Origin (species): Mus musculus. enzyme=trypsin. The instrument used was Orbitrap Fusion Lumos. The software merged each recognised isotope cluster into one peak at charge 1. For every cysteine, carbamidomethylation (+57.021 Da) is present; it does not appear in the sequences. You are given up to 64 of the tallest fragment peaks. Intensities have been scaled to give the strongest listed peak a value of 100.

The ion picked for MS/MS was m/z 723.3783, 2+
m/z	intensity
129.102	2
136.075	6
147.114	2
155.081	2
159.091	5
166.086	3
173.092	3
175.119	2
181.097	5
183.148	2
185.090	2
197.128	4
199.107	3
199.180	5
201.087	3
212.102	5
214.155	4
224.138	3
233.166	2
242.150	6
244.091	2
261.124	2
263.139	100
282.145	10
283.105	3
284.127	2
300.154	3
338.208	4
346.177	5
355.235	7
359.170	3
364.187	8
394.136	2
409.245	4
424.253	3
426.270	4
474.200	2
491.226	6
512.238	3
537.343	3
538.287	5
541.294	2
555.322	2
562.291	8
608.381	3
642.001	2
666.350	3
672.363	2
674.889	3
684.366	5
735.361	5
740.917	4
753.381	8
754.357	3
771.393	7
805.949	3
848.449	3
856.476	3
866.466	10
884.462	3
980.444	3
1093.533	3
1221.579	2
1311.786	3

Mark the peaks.
166.086 -> y1, 173.092 -> internal AE-CO, 181.097 -> internal PT-H2O, 199.107 -> internal PT, 201.087 -> internal AE, 214.155 -> a2, 224.138 -> b2-H2O, 242.150 -> b2, 263.139 -> y2, 282.145 -> internal PTT-H2O, 300.154 -> internal PTT, 338.208 -> b3-NH3, 346.177 -> y3-H2O, 355.235 -> b3, 364.187 -> y3, 409.245 -> b4-NH3, 426.270 -> b4, 538.287 -> b5-NH3, 555.322 -> b5, 562.291 -> y5, 666.350 -> b6-H2O, 684.366 -> b6, 753.381 -> b7-H2O, 754.357 -> b7-NH3, 771.393 -> b7, 856.476 -> a8, 866.466 -> b8-H2O, 884.462 -> b8

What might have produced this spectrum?
QLLAEESLPTTPF (very high, 99%)